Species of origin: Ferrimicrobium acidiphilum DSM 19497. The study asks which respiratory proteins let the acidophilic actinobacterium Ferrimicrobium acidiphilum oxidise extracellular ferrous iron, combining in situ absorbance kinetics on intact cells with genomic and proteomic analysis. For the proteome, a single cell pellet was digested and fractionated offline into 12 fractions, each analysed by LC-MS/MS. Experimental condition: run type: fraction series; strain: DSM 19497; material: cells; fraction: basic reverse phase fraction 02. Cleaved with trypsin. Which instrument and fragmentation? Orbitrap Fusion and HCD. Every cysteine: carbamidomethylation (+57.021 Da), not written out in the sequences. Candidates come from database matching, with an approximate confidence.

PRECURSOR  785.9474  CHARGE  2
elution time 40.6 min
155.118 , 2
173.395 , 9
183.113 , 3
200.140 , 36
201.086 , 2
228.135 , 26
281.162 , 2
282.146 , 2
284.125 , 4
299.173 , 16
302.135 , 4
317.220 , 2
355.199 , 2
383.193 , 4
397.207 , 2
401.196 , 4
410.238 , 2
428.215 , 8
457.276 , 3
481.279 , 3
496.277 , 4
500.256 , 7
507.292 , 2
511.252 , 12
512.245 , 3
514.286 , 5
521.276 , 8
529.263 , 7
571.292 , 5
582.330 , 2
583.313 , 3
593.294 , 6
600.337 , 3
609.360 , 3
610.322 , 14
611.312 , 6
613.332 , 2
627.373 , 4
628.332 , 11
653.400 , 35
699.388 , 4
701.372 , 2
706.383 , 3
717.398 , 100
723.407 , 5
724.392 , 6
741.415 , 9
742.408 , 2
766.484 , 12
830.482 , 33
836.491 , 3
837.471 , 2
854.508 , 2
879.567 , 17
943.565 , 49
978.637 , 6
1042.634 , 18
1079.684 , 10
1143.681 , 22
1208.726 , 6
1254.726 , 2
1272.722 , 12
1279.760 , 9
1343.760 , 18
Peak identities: {"317.220": "y3", "521.276": "y5", "717.398": "y7", "830.482": "y8", "943.565": "y9", "1042.634": "y10", "1143.681": "y11", "1272.722": "y12", "1343.760": "y13", "228.135": "b2", "299.173": "b3", "428.215": "b4", "529.263": "b5", "628.332": "b6", "741.415": "b7", "457.276": "y5-CH4SO", "653.400": "y7-CH4SO", "766.484": "y8-CH4SO", "879.567": "y9-CH4SO", "978.637": "y10-CH4SO", "1079.684": "y11-CH4SO", "1208.726": "y12-CH4SO", "1254.726": "y12-H2O", "1279.760": "y13-CH4SO", "281.162": "b3-H2O", "282.146": "b3-NH3", "511.252": "b5-H2O", "610.322": "b6-H2O", "723.407": "b7-H2O", "724.392": "b7-NH3", "836.491": "b8-H2O", "837.471": "b8-NH3", "200.140": "a2", "600.337": "a6", "201.086": "int(AE)", "284.125": "int(AET-H2O)", "302.135": "int(AET)", "500.256": "int(PVGM[Oxidation]V)", "571.292": "int(PVGM[Oxidation]VA)"}
Candidate peptides:
#1 NIAETVLIPVGM[Oxidation]VAK - 0.99
Theoretical neutral mass: 1569.8800 Da
Explained intensity: 87%
Bonds covered: 9 of 14
Protein's organism: Ferrimicrobium acidiphilum
Precursor neutral mass: 1569.880 Da
Stretches of unproven order: N1-I2, P9-V10, G11-M12, V13-K15